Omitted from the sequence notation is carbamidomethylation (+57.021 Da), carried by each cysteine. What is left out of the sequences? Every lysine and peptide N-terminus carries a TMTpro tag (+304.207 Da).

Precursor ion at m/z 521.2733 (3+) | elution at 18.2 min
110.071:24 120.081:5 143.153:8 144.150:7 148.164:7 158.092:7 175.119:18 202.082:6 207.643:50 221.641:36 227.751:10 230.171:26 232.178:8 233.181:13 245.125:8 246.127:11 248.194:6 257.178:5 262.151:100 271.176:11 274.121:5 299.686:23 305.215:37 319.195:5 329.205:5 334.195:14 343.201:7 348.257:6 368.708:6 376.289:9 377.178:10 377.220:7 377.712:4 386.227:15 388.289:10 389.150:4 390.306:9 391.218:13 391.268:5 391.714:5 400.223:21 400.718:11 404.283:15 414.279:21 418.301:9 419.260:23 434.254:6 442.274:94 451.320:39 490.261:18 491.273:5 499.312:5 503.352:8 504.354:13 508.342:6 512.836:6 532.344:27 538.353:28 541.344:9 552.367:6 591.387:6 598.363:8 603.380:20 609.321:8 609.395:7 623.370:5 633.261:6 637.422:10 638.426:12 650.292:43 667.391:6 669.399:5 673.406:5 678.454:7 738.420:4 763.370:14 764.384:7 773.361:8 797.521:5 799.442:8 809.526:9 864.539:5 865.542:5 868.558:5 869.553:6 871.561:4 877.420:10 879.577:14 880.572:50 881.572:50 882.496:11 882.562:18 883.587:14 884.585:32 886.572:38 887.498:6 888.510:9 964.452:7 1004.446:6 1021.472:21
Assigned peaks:
- y(1) +R, 175.119
- y(2) +S, 262.151
- y(3) +D, 377.178
- y(4) +L, 490.261
- y(5) +C, 650.292
- y(6) +L, 763.370
- y(7) +N, 877.420
- y(8) +S, 964.452
- y(9) +G, 1021.472
- b(1) +H, 442.274
- b(1)++, 221.641
- b(2) +V, 541.344
- b(2)++, 271.176
- b(3) +G, 598.363
- b(3)++, 299.686
- b(4)++ +S, 343.201
- b(5) +N, 799.442
- b(5)++, 400.223
- y(1)-NH3, 158.092
- y(2)-NH3, 245.125
- y(5)-NH3, 633.261
- y(9)-NH3, 1004.446
- b(4)-H2O, 667.391
- b(4)-H2O++, 334.195
- b(5)-H2O++, 391.218
- b(5)-NH3++, 391.714
- a(1), 414.279
- int. CLD, 389.150
- H immonium, 110.071
- cleaved tag, 305.215
Best match: HVGSNLCLDSR
Assignment confidence: secure, 99%
Calculated mass: 1560.8003 Da
Matched intensity: 42%
Cleavages seen: 10 of 10
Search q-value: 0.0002
Protein's organism: Homo sapiens
Neutral mass: 1560.798 Da
Order taken from the database: none

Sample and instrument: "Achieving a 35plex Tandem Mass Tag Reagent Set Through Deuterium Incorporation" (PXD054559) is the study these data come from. Species of origin: Homo sapiens. Sample details: material: cells. For digestion, trypsin was used. Fragmentation was carried out by HCD.